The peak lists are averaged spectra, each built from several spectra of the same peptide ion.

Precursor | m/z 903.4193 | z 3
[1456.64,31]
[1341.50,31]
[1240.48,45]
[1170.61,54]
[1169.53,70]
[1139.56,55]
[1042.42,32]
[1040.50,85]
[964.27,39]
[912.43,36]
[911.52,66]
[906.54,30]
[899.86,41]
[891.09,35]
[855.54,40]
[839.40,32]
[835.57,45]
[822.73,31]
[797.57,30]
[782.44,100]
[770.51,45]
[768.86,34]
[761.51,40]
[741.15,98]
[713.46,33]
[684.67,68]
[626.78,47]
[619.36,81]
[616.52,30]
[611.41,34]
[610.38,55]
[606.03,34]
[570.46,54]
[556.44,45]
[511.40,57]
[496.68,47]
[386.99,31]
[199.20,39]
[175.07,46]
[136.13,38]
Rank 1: RKPEPPETGFLDTAEEEYGGTNDR
Confidence: high, 99%
Modified residues: none; Calculated monoisotopic mass: 2707.2362 Da; Cleavages seen: 11 of 23; Order not shown by the fragments: R1-E4, P5-F10, G19-D23
Peak annotations:
- 136.13: immonium Y
- 175.07: y1
- 511.40: b4
- 570.46: b10++
- 619.36: y6
- 684.67: b12++
- 770.51: b14++
- 782.44: y7
- 899.86: b16++
- 911.52: y8
- 912.43: y8 isotope
- 964.27: b17++
- 1040.50: y9
- 1139.56: b10
- 1169.53: y10
- 1170.61: y10 isotope
- 1240.48: y11
- 1341.50: y12
- 1456.64: y13

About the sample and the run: Sample organism: Zea mays. Fragmentation: HCD. Fragment tolerance: 0.5 m/z.